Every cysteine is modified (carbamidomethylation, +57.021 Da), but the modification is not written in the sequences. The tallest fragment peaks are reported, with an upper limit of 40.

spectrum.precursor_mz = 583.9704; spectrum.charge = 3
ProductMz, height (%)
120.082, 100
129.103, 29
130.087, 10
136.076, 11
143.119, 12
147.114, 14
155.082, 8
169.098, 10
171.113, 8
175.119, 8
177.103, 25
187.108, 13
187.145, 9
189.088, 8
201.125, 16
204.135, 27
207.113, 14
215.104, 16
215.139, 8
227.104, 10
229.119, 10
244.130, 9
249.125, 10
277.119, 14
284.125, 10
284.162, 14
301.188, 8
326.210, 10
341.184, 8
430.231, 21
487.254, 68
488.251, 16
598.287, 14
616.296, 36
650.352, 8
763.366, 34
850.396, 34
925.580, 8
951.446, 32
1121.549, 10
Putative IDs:
  VDISTIGITSFEGPEGK	almost certain, 99%
Elemental formula: C77H124N18O28; Calculated monoisotopic mass: 1748.8832 Da; Cleavages seen: 10 of 16; Neutral mass: 1748.889 Da
Matched peaks:
  120.082 F immonium
  487.254 y5
  616.296 y6
  850.396 y8
  763.366 y7
  951.446 y9
  129.103 y1-H2O
  204.135 y2
  430.231 y4
  215.104 b2
  201.125 internal-IS
  598.287 y6-H2O
  277.119 internal-FE
  147.114 y1
  187.108 a2
  143.119 internal-IG-CO
  249.125 internal-FE-CO
  1121.549 y11
  284.125 internal-EGP
  227.104 internal-PE
  130.087 y1-NH3
  229.119 internal-DI
  244.130 y5++
  187.145 internal-TI-CO
  215.139 internal-TI
  155.082 internal-GP
  171.113 internal-IG
  189.088 internal-ST

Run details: Sample from Arabidopsis thaliana. Conditions of this sample: strain: Col-0; genotype: wild type; material: seedlings (cotyledons); treatment: none (no lincomycin); time: 6 days after sowing; extract: soluble protein fraction. Proteolytic enzyme: trypsin. Which instrument? Q Exactive.